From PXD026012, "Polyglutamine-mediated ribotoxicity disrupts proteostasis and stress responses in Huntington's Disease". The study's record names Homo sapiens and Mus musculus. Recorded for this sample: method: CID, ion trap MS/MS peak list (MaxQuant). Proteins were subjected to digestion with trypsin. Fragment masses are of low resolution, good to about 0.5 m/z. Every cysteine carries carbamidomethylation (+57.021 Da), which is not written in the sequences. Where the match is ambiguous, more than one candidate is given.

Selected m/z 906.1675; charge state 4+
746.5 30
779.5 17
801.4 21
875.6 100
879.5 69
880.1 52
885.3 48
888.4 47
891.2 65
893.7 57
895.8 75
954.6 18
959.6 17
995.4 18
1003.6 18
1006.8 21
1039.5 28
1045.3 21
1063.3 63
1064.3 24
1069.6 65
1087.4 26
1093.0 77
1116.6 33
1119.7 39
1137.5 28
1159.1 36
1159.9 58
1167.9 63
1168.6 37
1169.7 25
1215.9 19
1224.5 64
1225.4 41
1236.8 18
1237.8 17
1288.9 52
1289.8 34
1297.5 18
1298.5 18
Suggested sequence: EHPWEVMPDLYFYRDPEEIEK[Carbamyl]EEQAAAEK 30%
Fragment annotation: 875.6 = y8, 1224.5 = b19++, 1167.9 = b18++, 1288.9 = y11 or b20++, 880.1 = y15++, 1116.6 = b27+++, 746.5 = y7, 959.6 = b22+++